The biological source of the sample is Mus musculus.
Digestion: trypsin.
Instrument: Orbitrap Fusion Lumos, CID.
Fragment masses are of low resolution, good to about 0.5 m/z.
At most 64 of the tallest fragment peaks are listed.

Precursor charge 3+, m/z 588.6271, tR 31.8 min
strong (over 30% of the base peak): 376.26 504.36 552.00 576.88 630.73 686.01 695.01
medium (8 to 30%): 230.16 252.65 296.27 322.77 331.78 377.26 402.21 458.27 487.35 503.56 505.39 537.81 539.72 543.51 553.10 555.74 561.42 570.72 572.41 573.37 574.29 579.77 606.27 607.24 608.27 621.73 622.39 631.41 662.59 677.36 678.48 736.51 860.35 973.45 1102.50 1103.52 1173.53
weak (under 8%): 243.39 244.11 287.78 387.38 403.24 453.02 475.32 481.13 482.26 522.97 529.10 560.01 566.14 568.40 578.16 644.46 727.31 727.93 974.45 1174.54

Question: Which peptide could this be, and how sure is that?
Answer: {"YEETHAELEASQK(+229.16)": "99%"}

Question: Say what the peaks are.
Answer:
y1 376.26
y2 504.36
b12++ 695.01
b9++ 552.00
b12-H2O++ 686.01
b11++ 630.73
b9 1102.50
y9++ or b11-H2O++ 621.73
b8++ or y2-NH3 487.35
y3++ 296.27
y3-H2O 573.37
y4++ 331.78
b8 973.45
b10 1173.53
b9 isotope 1103.52
y1 isotope 377.26
b7 860.35
y2 isotope 505.39
y11++ 736.51
y2++ 252.65
y4-H2O 644.46
y6++ 453.02
b10 isotope 1174.54
b8 isotope 974.45
y11-H2O++ 727.31

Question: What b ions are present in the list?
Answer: b7, b8, b9, b10, b11 and b12.